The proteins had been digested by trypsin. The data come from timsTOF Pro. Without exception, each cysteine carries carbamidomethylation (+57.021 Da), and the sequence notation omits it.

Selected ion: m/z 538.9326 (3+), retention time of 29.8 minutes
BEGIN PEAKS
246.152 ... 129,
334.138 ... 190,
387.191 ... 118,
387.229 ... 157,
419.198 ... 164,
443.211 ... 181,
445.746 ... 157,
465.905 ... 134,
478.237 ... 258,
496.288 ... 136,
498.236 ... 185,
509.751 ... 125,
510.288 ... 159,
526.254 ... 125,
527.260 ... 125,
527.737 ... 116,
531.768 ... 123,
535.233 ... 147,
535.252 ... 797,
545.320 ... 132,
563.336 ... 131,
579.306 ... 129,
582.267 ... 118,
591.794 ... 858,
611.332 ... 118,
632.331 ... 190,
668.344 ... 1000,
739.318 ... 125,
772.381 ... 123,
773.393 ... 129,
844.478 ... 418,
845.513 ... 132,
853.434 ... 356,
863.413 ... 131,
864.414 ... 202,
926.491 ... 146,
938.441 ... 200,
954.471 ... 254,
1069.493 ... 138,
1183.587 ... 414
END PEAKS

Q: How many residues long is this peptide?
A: Peptide length = 15 residues.

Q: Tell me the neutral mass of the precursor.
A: Multiplying (m/z − 1.00728) by 3 gives a neutral mass of 1613.776 Da.

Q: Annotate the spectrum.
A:
ion	m/z
y(2)	246.152
y(4)	498.236
y(5)	611.332
y(6)	668.344
y(8)	853.434
y(9)	954.471
y(10)	1069.493
y(10)^2+	535.252
y(11)^2+	591.794
y(14)^2+	772.381
b(3)	334.138
y(10)-H2O^2+	526.254
y(12)-H2O^2+	632.331

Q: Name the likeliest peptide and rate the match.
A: ADFVIDTGQGLDHAR
Assignment confidence: 99%

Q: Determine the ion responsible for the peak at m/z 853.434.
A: Peak at m/z 853.434, assigned y(8): the last 8 residues (GQGLDHAR), charge 1+.

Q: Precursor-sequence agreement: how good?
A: The calculated m/z comes out at 538.9339, for an error of -2.4 ppm.

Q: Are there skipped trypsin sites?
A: None present.